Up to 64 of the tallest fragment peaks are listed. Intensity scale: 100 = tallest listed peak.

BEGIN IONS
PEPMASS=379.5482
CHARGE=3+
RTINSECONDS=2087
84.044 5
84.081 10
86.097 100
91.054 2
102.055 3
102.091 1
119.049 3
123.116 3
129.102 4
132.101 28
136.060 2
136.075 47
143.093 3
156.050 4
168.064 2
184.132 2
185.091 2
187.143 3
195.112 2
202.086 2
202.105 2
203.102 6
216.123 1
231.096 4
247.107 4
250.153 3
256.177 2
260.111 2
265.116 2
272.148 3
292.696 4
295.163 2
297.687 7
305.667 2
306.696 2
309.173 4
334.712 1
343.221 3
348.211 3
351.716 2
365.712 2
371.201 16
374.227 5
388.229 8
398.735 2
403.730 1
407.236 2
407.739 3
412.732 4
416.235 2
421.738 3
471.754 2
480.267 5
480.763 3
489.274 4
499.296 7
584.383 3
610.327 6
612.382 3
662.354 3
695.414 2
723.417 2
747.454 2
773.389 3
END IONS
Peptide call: RVDKITEYL - almost certain, 99%
Modifications: none
Precursor error: -0.8 ppm
Backbone bonds with an ion: 6 of 8
Ions assigned: E-18 immonium 84.044, K-17 immonium 84.081, L/I immonium 86.097, E immonium 102.055, y1 132.101, Y immonium 136.075, internal TE-28 203.102, internal TE 231.096, b4^2+ 250.153, b2 256.177, y2 295.163, b5-18^2+ 297.687, b5^2+ 306.696, b6-18^2+ 348.211, b3 371.201, b7-18^2+ 412.732, b7^2+ 421.738, b4 499.296, a5 584.383, b5 612.382, b6-18 695.414

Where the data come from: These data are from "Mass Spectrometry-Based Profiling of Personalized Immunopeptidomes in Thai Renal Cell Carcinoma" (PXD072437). Sample origin: Homo sapiens. Tissue pulverised and lysed; HLA class I complexes immunopurified with W6/32 antibody on Protein G; peptides eluted in 10% acetic acid; offline RP-HPLC into 11 pooled fractions; nano LC-MS/MS on Q Exactive, label-free. The sample: material: kidney tumour tissue; clinical group: renal cell carcinoma; extract: HLA class I immunopeptides (W6/32 immunoprecipitation); fraction: 3. The spectra come from peptides that were not subjected to protease digestion. Spectra were acquired on Q Exactive HF.